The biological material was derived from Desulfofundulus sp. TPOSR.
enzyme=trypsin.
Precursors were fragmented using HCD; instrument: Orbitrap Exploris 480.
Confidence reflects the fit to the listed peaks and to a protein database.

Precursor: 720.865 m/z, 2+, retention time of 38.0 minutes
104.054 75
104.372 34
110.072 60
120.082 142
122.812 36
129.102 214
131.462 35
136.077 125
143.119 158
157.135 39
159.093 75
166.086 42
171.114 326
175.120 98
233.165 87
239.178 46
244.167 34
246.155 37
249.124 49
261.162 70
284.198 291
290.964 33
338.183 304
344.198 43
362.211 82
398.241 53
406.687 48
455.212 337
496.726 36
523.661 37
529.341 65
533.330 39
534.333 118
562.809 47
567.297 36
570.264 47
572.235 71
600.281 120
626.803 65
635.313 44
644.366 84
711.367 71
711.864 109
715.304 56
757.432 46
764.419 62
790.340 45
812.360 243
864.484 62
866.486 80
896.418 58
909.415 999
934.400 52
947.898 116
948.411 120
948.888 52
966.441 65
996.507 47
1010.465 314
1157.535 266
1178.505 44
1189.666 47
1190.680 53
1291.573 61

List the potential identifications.
1. AVLFTPPDFDYR: 99%

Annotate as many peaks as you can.
* 120.082 = imm. F
* 136.077 = imm. Y
* 143.119 = a2
* 171.114 = b2
* 175.120 = y1
* 233.165 = int(LF-CO)
* 249.124 = int(FT)
* 261.162 = int(LF)
* 284.198 = b3
* 338.183 = y2
* 344.198 = int(LFT-H2O)
* 362.211 = int(LFT)
* 406.687 = y6++
* 455.212 = y7++
* 496.726 = y8-H2O++
* 570.264 = y9-H2O++
* 572.235 = int(PPDFD)
* 600.281 = y4
* 626.803 = y10-H2O++
* 711.864 = parent-H2O++
* 715.304 = y5
* 812.360 = y6
* 909.415 = y7
* 1010.465 = y8
* 1157.535 = y9

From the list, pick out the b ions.
b2 and b3.

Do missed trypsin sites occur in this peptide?
The peptide contains none.

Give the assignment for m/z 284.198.
That peak, m/z 284.198, is b3: the first 3 residues (AVL), charge 1+.

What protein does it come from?
Methyltransferase domain-containing protein (GFC01_04210, A0A6N7IPG7, Desulfofundulus thermobenzoicus), residues 189 to 200.